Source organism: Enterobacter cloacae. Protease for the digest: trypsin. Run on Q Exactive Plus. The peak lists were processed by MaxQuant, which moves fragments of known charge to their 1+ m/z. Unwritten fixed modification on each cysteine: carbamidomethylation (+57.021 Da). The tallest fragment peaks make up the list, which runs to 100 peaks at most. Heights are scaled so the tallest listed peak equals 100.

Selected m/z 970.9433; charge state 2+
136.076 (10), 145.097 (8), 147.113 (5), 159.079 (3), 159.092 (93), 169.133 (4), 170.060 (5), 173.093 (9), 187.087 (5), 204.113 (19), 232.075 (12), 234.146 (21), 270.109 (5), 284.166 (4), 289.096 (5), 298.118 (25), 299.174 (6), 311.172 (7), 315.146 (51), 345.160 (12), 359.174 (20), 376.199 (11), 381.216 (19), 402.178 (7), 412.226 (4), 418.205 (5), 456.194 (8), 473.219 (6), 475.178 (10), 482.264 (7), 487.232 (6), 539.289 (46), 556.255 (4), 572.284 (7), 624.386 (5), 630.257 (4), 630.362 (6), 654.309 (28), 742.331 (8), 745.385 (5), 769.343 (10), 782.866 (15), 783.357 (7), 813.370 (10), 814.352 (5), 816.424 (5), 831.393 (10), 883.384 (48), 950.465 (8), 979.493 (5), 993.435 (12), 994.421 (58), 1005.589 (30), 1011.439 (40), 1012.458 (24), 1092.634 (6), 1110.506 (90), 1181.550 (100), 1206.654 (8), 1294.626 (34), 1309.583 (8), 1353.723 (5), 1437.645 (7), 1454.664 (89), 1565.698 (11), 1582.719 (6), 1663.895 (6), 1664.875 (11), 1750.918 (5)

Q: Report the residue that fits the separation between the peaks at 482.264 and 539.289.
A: The interval measures 57.025 and matches glycine (G), residue mass 57.021.

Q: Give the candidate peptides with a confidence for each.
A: TAWQCLAVQNDDGTFSK
Match confidence: near certain

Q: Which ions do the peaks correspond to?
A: 1181.55 [y11] | 159.09 [Imm-W] | 1110.51 [y10] | 1454.66 [y13] | 994.42 [y9-NH3] | 315.15 [internal WQ] | 883.38 [y8] | 539.29 [y5] | 1011.44 [y9] | 1294.63 [y12] | 654.31 [y6] | 234.15 [y2] | 359.17 [b3] | 381.22 [y3] | 782.87 [y14-H2O²⁺] | 345.16 [internal CLA] | 993.44 [y9-H2O] | 1565.70 [y14-NH3] | 831.39 [b7] | 813.37 [b7-H2O] | 769.34 [y7] | 475.18 [internal WQC] | 173.09 [b2] | 145.10 [a2] | 742.33 [b6-H2O] | 1437.65 [y13-NH3] | 783.36 [y14-NH3²⁺] | 482.26 [y4] | 299.17 [internal AVQ] | 473.22 [internal QCLA] | 1582.72 [y14] | 487.23 [b4] | 289.10 [internal QC] | 147.11 [y1] | 814.35 [b7-NH3] | 159.08 [internal GT]